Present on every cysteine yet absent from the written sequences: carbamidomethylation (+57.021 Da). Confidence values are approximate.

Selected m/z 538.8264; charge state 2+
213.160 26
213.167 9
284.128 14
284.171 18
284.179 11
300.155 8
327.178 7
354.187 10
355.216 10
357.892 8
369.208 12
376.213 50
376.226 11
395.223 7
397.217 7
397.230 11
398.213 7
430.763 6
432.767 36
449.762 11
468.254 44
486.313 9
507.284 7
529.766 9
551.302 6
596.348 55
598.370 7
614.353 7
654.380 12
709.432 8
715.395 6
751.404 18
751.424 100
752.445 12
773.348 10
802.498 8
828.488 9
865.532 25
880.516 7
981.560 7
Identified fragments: 284.171 [y2] | 751.404 [y7] | 376.213 [y7++] | 213.160 [b2]
Hits:
1. LVLPGELAKH 40%
2. something else 60%

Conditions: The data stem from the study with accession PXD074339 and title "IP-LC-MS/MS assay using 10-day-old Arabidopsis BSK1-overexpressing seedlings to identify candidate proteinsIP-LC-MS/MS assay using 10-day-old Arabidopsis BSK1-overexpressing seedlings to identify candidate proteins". The material is from Arabidopsis thaliana. Sample conditions: material: seedlings; time: 10 days; extract: anti-GFP immunoprecipitation. Protein cleavage by trypsin. Spectra were acquired by CID fragmentation; the instrument was timsTOF Pro.